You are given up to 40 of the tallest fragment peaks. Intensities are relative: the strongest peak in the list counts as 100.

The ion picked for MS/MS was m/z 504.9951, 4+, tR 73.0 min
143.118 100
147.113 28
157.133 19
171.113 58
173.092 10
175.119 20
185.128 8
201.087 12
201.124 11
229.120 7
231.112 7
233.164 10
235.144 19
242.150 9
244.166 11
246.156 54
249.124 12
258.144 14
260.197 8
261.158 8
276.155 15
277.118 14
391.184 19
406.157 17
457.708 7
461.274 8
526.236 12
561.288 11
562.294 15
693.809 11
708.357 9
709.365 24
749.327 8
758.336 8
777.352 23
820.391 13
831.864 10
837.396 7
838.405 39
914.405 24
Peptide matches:
1) VAALFEAYTHHTNNSDAR	0.99
PTMs: none
Formula: C87H129N27O29
Calculated mass: 2015.9450 Da
Precursor mass error: +3.1 ppm
Share of listed intensity explained: 61%
Bond coverage: 10 of 17
From protein: Importin N-terminal domain-containing protein (imb-3, Q9N5V3)
Residues: 37-54
Species: Caenorhabditis elegans
Order not shown by the fragments: V1-A2, A7-T9, T12-D16
Assigned peaks:
a2	143.12
b2	171.11
y2	246.16
y8	914.41
y7	777.35
y1	175.12
int. AL-CO	157.13
int. FE	277.12
y9 2+	526.24
int. EA	201.09
int. FE-CO	249.12
y12 2+	693.81
y14 2+	831.86
int. LF-CO	233.16
int. EA-CO	173.09
b3	242.15
y13 2+	758.34
y13-H2O 2+	749.33
int. LF	261.16
int. AL	185.13
y8 2+	457.71

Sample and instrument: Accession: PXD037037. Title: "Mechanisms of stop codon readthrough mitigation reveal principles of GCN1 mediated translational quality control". Species listed for the study: Caenorhabditis elegans and Homo sapiens. The proteins were cleaved with trypsin. Mass spectrometer Q Exactive HF, fragmentation HCD.